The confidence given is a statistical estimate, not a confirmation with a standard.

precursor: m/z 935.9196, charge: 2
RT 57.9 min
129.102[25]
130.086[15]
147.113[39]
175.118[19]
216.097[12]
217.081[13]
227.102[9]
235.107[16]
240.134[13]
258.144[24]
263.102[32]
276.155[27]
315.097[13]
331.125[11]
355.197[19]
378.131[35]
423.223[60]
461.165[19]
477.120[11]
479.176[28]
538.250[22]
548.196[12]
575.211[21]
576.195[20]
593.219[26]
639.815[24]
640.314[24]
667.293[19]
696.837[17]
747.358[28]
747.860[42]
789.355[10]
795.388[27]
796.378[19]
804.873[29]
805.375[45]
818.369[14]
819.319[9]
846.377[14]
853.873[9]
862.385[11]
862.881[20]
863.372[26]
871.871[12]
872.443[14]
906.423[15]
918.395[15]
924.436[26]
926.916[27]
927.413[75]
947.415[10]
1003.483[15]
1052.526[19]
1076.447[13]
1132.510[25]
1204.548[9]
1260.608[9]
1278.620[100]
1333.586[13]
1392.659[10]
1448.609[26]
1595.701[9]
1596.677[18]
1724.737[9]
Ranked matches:
1) FDDTNPEKEKEDFEK (99%)
Elemental formula: C81H119N19O32
Calculated mass: 1869.8269 Da
Backbone bonds with an ion: 13 of 14
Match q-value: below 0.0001
Stretches of unproven order: P6-E7
Interpreted peaks: 147.113 (y1), 276.155 (y2), 423.223 (y3), 538.250 (y4), 667.293 (y5), 795.388 (y6), 924.436 (y7), 1052.526 (y8), 1278.620 (y10), 639.815 (y10++), 1392.659 (y11), 696.837 (y11++), 747.358 (y12++), 804.873 (y13++), 862.385 (y14++), 263.102 (b2), 378.131 (b3), 479.176 (b4), 593.219 (b5), 819.319 (b7), 947.415 (b8), 1076.447 (b9), 1204.548 (b10), 1333.586 (b11), 1448.609 (b12), 1724.737 (b14), 129.102 (y1-H2O), 130.086 (y1-NH3), 258.144 (y2-H2O), 906.423 (y7-H2O), 1260.608 (y10-H2O), 461.165 (b4-H2O), 575.211 (b5-H2O), 576.195 (b5-NH3), 235.107 (a2), 926.916 (parent-H2O++), 927.413 (parent-NH3++), 216.097 (TN internal), 217.081 (DT internal), 227.102 (PE internal), 331.125 (DTN internal), 355.197 (PEK internal), 640.314 (y10++ isotope), 747.860 (y12++ isotope), 805.375 (y13++ isotope), 862.881 (y14++ isotope)

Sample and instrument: The study's record names Homo sapiens and Mus musculus. The protease used was trypsin. Instrument of acquisition: Q Exactive.